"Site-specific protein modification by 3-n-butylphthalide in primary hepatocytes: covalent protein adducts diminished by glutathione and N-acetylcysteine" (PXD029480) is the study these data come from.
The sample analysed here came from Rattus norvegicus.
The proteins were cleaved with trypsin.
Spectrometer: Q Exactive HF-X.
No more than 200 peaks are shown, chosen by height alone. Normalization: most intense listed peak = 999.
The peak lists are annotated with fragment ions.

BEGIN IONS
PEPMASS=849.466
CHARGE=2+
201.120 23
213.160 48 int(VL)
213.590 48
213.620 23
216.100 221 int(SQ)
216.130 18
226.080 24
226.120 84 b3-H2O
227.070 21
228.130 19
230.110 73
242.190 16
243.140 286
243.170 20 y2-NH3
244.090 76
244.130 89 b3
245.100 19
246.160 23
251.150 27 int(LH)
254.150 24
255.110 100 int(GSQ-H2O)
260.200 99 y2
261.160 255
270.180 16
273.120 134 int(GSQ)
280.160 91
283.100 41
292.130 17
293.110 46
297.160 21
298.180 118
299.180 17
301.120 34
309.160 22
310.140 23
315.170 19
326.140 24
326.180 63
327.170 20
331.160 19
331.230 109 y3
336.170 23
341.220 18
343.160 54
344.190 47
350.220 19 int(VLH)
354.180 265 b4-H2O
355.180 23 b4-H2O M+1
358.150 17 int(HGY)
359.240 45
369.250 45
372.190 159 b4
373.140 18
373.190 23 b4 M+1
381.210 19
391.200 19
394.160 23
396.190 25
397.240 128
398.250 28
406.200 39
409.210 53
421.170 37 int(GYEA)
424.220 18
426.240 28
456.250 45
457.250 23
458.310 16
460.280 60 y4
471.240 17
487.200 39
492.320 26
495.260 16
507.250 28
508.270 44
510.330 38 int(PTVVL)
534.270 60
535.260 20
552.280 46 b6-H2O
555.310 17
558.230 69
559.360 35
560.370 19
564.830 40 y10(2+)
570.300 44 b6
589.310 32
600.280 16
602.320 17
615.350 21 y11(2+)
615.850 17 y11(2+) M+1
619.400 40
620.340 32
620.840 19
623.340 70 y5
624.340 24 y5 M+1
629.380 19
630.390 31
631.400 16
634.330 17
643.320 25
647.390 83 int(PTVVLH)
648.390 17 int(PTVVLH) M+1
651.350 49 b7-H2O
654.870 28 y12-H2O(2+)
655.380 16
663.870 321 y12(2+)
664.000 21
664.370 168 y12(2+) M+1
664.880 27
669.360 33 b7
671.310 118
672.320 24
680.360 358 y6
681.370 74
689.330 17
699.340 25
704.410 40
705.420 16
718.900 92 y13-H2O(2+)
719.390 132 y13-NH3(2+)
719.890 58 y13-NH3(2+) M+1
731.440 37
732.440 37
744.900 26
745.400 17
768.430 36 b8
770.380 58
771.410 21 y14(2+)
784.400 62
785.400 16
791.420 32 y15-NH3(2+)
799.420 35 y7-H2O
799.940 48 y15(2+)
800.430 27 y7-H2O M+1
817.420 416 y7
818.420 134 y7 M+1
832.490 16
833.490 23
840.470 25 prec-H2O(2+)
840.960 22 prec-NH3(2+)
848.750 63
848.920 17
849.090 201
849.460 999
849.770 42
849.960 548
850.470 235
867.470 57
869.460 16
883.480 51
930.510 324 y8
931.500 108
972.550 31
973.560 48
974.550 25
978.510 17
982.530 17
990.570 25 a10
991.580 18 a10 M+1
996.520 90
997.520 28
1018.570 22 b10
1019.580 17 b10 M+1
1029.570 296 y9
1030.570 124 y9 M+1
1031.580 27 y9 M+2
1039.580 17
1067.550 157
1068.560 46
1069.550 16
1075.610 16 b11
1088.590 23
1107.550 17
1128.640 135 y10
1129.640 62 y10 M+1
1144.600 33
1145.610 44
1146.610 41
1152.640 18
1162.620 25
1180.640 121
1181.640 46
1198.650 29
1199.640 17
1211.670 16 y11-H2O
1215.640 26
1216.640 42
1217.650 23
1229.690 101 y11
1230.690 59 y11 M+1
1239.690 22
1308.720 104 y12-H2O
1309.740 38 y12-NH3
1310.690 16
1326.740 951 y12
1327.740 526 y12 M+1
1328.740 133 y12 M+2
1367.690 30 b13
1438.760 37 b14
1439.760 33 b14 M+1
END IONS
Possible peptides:
* VGSQPTVVLHGYEALK (0.99)
Modified residues: none
Calculated mass: 1696.9148 Da
Intensity explained: 50%
Cleavages seen: 14 of 15
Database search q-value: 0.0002
Protein: Cytochrome P450 2C13, male-specific (Cyp2c13, P20814)
Peptide ends: one end was not made by the enzyme
Order not fixed by the main ion series: L15-K16